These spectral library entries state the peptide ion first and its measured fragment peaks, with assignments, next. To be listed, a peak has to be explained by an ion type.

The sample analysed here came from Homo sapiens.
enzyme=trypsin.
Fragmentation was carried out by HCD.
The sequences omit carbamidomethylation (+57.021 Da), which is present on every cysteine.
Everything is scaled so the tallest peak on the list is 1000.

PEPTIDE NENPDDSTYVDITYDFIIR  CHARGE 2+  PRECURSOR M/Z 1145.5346
175.119 / 88 y(1)
227.067 / 65 b(2)-17
244.094 / 682 b(2)
328.115 / 174 int PDD
341.111 / 101 b(3)-17
358.137 / 134 b(3)
442.158 / 75 int NPDD
548.357 / 411 y(4)
826.444 / 117 y(6)
927.485 / 660 y(7)
966.956 / 128 y(16)^2
1040.579 / 479 y(8)
1155.613 / 1000 y(9)
1254.686 / 548 y(10)
1417.759 / 444 y(11)
1518.778 / 135 y(12)
Estimated confidence: 99%